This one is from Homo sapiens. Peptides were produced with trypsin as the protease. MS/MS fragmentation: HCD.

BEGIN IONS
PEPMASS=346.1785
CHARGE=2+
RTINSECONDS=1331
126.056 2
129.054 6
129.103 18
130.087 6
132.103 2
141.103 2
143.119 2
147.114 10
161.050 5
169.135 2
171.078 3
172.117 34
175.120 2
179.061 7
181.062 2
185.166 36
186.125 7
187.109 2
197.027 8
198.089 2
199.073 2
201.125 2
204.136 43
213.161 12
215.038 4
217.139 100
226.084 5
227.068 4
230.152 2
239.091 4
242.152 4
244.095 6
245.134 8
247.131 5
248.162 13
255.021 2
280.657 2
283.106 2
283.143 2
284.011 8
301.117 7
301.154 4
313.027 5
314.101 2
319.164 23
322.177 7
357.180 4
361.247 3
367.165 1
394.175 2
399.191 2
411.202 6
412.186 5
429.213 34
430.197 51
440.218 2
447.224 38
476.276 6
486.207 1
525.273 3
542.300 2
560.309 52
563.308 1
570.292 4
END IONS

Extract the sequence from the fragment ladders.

Precursor at m/z 346.1785 and 2+, hence neutral mass 690.342 Da.

Here is the y series, read from the C-terminus and starting from water plus a proton (19.018):
y1 147.114: +128.096 = K
y2 204.136: +57.022 = G
y3 319.164: +115.028 = D
y4 447.224: +128.060 = Q
y5 560.309: +113.085 = L/I
The whole peptide (MH+) lies 131.04 above the last y ion, matching M

Calculated mass 690.337 Da; matched peptide MIQDGK. The ladders do not distinguish L from I.

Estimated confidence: confident
Matched peaks:
- y1-H2O, 129.103
- y1-NH3, 130.087
- y1, 147.114
- y2-H2O, 186.125
- y2-NH3, 187.109
- y2, 204.136
- a2, 217.139
- internal IQ, 242.152
- internal QD, 244.095
- b2, 245.134
- y5++, 280.657
- internal QDG, 301.117
- y3-H2O, 301.154
- y3, 319.164
- internal IQD, 357.180
- y4-H2O, 429.213
- y4-NH3, 430.197
- y4, 447.224
- y5-H2O, 542.300
- y5, 560.309